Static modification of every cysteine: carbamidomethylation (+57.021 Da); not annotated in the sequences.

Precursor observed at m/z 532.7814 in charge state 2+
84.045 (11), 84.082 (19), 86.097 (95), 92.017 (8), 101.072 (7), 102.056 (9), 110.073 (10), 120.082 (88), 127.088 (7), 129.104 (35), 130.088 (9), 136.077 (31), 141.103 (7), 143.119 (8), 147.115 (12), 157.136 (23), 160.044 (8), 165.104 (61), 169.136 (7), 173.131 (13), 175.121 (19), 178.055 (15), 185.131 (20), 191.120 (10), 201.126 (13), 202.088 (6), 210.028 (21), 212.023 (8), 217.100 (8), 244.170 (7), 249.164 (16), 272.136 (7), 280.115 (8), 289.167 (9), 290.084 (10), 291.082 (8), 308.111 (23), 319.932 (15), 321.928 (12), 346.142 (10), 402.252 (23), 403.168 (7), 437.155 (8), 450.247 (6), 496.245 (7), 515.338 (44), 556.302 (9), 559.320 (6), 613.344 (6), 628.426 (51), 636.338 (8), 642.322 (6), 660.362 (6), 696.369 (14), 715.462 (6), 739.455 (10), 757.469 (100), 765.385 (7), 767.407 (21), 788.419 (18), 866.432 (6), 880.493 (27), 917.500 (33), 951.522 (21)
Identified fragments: {"84.045": "imm(E-H2O)", "86.097": "imm(L/I)", "102.056": "imm(E)", "120.082": "imm(F)", "175.121": "y1", "272.136": "y2-NH3", "280.115": "a2", "289.167": "y2", "290.084": "internal CE", "308.111": "b2", "402.252": "y3", "403.168": "internal CEL", "437.155": "b3", "450.247": "y7-H2O 2+", "515.338": "y4", "628.426": "y5", "739.455": "y6-H2O", "757.469": "y6", "917.500": "y7"}
First choice: FCELLINR
ID confidence: high, 99%
Next best: none close
Chemical formula: C47H77N13O13S; Calculated mass: 1063.5485 Da; Precursor error: -0.2 ppm; Observed mass: 1063.548 Da; Order not fixed by the main ion series: none

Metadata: The specimen is from Mus musculus. Experimental condition: material: keratinocytes; genotype: Cre-inducible TurboID-MAP3K1 transgenic. The peptides come from proteins digested with trypsin. Fragmentation: HCD; instrument: Orbitrap Eclipse.